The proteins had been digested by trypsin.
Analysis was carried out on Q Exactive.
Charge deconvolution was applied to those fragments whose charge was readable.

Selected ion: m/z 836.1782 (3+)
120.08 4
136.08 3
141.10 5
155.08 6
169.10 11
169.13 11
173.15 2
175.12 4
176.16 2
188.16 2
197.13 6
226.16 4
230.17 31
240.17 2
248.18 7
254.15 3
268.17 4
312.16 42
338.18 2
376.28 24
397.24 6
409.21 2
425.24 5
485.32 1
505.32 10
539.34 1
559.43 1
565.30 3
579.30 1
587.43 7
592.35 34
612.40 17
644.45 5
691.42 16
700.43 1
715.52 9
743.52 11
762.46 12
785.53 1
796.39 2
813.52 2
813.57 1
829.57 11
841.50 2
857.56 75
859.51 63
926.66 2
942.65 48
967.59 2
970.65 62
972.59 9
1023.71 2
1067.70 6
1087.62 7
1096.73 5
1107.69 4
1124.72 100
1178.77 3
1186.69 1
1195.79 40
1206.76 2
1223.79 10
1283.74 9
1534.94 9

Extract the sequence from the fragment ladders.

Precursor at m/z 836.1782 and 3+, hence neutral mass 2505.513 Da.

Take water plus a proton (19.018) as the start and read the y series from the C-terminus:
y1 376.28: +357.26 = K(+229.16)
y2 505.32: +129.04 = E
y3 592.35: +87.03 = S
y4 691.42: +99.07 = V
y5 762.46: +71.04 = A
y6 859.51: +97.05 = P
y7 972.59: +113.08 = L/I
y8 1087.62: +115.03 = D
y9 1186.69: +99.07 = V
y10 1283.74: +97.05 = P
Interval from the last y ion to the full peptide (MH+): 1222.78 = a stretch of undetermined residues

b-ion series, N-terminus onward, starting at 1.007 (a proton):
b1 587.43: +586.42 = K(+229.16) with the terminal +229.16
b2 644.45: +57.02 = G
b3 743.52: +99.07 = V
b4 857.56: +114.04 = N
b5 970.65: +113.09 = L/I
b6 1067.70: +97.05 = P
b7 1124.72: +57.02 = G
b8 1223.79: +99.07 = V
b? 1534.94: +311.15 = a stretch of undetermined residues

(+229.16)-K(+229.16)GVNLPGVPVDLPAVSEK(+229.16) matches; calculated mass 2505.514 Da. The steps do not tell L from I, so the letters chosen there are not shown by the ladders.

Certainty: 99%
What each peak is:
141.10 internal PA-CO
155.08 internal PG
169.10 internal PA
169.13 internal VP-CO
197.13 internal VP
230.17 intact tag
254.15 internal PGV
268.17 internal LPG
312.16 internal PVD
376.28 y1+
425.24 internal PVDL
505.32 y2+
559.43 a1+
565.30 internal PGVPVD
587.43 b1+
592.35 y3+
612.40 b8++
644.45 b2+
691.42 y4+
715.52 a3+
743.52 b3+
762.46 y5+
829.57 a4+
841.50 y6-H2O+
857.56 b4+
859.51 y6+
942.65 a5+
970.65 b5+
972.59 y7+
1067.70 b6+
1087.62 y8+
1096.73 a7+
1107.69 b7-NH3+
1124.72 b7+
1186.69 y9+
1195.79 a8+
1206.76 b8-NH3+
1223.79 b8+
1283.74 y10+
1534.94 b11+